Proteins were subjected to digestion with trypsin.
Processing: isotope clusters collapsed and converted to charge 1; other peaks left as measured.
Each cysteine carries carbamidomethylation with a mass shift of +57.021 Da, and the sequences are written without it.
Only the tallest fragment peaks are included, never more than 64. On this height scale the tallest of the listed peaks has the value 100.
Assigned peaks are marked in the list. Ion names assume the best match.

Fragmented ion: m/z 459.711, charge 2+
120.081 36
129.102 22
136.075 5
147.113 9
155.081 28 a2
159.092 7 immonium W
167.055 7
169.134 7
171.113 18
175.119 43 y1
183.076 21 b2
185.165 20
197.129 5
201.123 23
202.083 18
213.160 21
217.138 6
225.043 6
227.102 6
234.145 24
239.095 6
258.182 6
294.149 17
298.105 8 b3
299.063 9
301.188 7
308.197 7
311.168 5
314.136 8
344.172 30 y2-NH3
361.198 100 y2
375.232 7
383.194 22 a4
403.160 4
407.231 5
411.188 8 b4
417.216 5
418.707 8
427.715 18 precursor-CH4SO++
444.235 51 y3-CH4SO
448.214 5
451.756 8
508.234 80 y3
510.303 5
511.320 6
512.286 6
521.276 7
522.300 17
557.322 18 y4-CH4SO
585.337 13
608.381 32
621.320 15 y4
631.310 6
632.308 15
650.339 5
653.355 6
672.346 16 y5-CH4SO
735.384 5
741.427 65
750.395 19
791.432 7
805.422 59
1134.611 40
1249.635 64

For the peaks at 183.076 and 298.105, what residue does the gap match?
With a residue mass of 115.027, aspartate (D) matches the gap of 115.029.

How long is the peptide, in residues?
The peptide is 7 residues long.

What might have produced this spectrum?
(-17.03)-QADLM(+15.99)WR [99%]

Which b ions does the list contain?
b2, b3 and b4.